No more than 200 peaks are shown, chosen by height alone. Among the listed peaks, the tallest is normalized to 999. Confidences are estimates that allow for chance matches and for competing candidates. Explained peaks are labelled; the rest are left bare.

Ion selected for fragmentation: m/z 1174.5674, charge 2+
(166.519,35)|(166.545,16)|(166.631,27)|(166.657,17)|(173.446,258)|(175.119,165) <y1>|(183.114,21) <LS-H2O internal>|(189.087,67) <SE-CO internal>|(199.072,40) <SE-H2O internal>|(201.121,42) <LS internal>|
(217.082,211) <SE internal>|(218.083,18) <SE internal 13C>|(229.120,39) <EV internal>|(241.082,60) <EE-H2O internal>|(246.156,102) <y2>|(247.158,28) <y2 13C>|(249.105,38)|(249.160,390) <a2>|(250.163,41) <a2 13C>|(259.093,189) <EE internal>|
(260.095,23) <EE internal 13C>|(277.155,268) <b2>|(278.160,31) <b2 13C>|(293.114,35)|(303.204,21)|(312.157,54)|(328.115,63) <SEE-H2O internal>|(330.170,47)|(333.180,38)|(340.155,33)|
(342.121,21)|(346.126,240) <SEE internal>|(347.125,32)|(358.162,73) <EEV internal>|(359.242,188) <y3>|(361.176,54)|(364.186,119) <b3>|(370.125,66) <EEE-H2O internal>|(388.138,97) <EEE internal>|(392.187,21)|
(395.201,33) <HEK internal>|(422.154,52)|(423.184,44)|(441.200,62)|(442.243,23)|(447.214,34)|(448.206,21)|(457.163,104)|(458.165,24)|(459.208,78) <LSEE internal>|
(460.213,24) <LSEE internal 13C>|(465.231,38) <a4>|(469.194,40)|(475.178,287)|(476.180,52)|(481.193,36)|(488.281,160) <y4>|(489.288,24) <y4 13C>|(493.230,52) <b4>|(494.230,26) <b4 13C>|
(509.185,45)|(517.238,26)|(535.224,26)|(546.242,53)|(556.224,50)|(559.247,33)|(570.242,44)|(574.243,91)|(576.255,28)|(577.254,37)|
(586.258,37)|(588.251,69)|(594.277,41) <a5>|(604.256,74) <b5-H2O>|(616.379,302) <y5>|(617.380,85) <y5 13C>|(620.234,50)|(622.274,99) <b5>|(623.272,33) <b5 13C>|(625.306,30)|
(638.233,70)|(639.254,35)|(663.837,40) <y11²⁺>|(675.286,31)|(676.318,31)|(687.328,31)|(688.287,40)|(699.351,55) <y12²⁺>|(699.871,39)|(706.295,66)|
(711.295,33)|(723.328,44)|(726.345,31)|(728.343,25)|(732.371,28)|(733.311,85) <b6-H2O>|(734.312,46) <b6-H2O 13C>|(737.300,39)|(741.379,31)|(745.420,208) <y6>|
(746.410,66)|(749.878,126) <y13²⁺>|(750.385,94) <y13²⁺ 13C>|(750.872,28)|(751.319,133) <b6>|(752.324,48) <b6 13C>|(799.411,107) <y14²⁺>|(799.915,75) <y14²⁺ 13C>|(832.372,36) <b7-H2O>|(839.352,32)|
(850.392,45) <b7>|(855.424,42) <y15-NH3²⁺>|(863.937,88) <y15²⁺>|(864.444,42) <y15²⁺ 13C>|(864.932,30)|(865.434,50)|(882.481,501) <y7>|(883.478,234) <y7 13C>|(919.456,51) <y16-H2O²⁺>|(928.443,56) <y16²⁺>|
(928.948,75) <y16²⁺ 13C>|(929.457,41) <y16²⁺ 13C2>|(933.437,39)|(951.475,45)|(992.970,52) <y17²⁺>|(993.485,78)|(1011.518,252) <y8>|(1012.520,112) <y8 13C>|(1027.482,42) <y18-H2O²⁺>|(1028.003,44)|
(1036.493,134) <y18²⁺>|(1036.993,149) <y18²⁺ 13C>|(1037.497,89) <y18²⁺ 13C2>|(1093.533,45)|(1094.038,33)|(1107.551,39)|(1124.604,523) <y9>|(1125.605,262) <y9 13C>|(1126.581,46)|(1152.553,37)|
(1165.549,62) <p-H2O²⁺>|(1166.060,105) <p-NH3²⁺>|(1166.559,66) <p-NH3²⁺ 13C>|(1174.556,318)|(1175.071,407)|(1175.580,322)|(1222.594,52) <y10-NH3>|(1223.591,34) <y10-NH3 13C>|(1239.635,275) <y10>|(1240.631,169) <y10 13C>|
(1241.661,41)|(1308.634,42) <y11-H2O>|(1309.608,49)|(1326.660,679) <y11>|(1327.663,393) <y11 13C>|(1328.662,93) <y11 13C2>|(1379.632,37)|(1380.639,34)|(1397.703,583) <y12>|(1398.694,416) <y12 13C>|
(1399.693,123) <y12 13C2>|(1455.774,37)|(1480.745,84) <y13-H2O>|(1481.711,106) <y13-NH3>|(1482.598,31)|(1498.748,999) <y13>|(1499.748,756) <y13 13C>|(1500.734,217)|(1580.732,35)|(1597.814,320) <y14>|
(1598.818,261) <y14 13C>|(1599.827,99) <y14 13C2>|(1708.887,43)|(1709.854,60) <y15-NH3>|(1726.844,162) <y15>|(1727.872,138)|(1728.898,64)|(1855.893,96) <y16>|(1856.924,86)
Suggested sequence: YLSEEEVTASDLEHEKEIAR (confident)
Modified residues: none
Precursor error: +1.0 ppm
Intensity explained: 72%
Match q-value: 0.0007
Organism: Fusobacterium nucleatum

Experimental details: The sample under study is from Fusobacterium nucleatum subsp. nucleatum ATCC 23726. Sample conditions: strain: ATCC 23726. The protease here was trypsin. Fragmentation: HCD; instrument: Orbitrap Fusion.